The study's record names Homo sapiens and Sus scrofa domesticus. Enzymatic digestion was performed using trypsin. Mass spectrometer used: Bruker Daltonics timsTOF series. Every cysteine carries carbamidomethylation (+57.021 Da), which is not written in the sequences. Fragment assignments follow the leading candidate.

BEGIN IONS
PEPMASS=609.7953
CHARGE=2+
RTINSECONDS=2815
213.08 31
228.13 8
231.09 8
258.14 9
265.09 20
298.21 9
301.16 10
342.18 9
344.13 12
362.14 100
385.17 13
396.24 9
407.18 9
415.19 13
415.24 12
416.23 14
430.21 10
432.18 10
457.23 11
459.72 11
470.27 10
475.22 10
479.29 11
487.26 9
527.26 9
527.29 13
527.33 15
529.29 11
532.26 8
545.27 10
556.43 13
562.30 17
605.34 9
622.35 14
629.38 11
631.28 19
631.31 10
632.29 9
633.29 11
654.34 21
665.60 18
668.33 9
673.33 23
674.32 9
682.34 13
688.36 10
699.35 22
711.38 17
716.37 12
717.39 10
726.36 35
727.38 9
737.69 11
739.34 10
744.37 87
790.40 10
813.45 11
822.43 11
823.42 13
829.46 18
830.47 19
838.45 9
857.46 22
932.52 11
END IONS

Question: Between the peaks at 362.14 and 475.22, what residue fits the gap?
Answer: The observed gap, 113.08, agrees with the residue mass of leucine or isoleucine (L/I), 113.08.

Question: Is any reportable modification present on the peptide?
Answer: No modifications to list.

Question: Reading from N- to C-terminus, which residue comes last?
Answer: The residue is methionine (M).

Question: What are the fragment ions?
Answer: 265.09 y2, 362.14 y3, 475.22 y4, 674.32 y6, 258.14 b3, 545.27 b5, 673.33 b6, 744.37 b7, 857.46 b8, 344.13 y3-H2O, 527.26 b5-H2O, 726.36 b7-H2O, 716.37 a7

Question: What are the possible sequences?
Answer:
  ISGWTQALPDM - 99%

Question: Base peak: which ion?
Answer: Peak m/z 362.14 -> y3: the last 3 residues (PDM), charge 1+.

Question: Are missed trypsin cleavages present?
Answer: None present.